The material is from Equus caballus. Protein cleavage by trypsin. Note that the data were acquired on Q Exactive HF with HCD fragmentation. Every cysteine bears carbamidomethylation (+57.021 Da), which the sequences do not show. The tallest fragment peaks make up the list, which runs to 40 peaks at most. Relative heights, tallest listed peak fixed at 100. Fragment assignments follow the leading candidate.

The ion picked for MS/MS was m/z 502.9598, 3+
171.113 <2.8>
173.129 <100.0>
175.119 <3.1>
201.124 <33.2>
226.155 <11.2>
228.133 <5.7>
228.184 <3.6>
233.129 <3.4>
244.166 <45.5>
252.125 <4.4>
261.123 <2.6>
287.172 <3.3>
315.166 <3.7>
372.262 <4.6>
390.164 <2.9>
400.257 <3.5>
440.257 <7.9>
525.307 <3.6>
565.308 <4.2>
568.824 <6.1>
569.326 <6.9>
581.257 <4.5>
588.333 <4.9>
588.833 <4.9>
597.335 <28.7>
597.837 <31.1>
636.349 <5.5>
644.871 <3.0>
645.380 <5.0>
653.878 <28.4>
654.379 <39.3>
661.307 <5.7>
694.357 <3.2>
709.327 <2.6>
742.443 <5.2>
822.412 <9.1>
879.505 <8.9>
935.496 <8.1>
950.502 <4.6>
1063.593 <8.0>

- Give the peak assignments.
    171.11 internal LG
  173.13 a2
  201.12 b2
  226.16 y2-H2O
  244.17 y2
  315.17 internal LGSG
  372.26 y3
  440.26 y7^2
  525.31 y9^2
  568.82 y10^2
  569.33 y10^2 iso1
  588.33 y11-H2O^2
  588.83 y11-H2O^2 iso1
  597.34 y11^2
  597.84 y11^2 iso1
  644.87 y12-H2O^2
  653.88 y12^2
  654.38 y12^2 iso1
  742.44 y6
  879.51 y7

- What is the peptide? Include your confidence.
  SLLGSGIHEQLKPK (99%)

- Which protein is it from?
  Prominin 1 (PROM1, A0A9L0TQC0), residues 226 to 239.